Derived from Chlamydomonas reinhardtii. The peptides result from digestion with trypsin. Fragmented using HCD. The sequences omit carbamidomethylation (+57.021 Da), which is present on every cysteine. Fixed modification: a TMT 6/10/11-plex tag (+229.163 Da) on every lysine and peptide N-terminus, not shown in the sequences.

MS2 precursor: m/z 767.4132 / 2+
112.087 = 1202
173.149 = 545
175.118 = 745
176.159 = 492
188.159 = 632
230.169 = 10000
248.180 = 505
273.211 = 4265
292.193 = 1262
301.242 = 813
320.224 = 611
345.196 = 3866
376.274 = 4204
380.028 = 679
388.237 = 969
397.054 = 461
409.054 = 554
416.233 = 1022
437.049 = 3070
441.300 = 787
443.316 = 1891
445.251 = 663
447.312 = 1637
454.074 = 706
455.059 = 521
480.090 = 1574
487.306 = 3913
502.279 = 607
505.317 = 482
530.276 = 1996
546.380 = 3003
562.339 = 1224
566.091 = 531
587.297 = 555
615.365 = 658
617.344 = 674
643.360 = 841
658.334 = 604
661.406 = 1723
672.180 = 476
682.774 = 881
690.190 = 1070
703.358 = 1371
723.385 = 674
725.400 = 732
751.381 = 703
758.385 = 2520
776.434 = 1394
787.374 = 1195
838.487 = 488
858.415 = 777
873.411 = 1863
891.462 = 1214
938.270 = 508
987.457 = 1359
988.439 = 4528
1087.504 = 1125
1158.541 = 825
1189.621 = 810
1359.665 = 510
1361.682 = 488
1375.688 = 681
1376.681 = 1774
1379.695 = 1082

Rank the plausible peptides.
#1 DANLDDDVAK: 99%

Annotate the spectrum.
tag ion 230.169
b(1) 345.196
y(1) 376.274
a(2) 388.237
b(2) 416.233
y(2) 447.312
a(3) 502.279
b(3) 530.276
y(3) 546.380
a(4) 615.365
b(4) 643.360
y(4) 661.406
b(5) 758.385
y(5) 776.434
b(6) 873.411
y(6) 891.462
b(7) 988.439
b(8) 1087.504
b(9) 1158.541
y(9) 1189.621

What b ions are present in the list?
b1, b2, b3, b4, b5, b6, b7, b8 and b9.